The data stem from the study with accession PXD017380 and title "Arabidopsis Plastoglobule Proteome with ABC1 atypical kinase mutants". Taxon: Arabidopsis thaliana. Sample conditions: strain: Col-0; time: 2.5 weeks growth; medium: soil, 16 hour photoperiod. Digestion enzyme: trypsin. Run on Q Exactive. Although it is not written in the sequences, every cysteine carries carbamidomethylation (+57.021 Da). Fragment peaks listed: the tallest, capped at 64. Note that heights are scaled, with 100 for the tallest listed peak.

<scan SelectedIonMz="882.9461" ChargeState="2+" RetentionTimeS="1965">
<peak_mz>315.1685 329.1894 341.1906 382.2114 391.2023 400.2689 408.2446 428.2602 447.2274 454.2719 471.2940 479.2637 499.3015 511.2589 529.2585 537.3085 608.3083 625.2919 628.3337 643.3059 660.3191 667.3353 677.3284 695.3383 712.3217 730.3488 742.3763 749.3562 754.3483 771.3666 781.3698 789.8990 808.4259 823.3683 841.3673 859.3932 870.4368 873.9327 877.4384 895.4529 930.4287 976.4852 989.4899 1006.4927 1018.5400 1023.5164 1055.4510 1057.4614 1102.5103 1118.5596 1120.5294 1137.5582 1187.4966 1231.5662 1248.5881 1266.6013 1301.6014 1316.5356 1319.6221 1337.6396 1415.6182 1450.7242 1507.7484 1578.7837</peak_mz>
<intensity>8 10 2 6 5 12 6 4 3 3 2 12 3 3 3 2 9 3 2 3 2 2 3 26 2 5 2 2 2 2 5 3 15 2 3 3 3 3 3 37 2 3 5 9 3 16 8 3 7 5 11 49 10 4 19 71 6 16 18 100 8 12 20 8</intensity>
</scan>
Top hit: VSAGLAENQSLSEAW(kyn)AK
Confidence: 85%
Other contenders: other, probability 15%
Calculated monoisotopic mass: 1763.8690 Da
Error: +4.9 ppm
Intensity explained: 73%
Protein's organism: Arabidopsis thaliana
Fragment annotation: y4 at 479.2637, y5 at 608.3083, y6 at 695.3383, y7 at 808.4259, y8 at 895.4529, y9 at 1023.5164, y10 at 1137.5582, y11 at 1266.6013, y12 at 1337.6396, y13 at 1450.7242, y14 at 1507.7484, y15 at 1578.7837, y15++ at 789.8990, b4 at 315.1685, b7 at 628.3337, b8 at 742.3763, b9 at 870.4368, y3-NH3 at 391.2023, y6-H2O at 677.3284, y8-H2O at 877.4384, y9-NH3 at 1006.4927, y10-NH3 at 1120.5294, y11-H2O at 1248.5881, y11-NH3++ at 625.2919, y12-H2O at 1319.6221, y12-H2O++ at 660.3191, precursor-H2O++ at 873.9327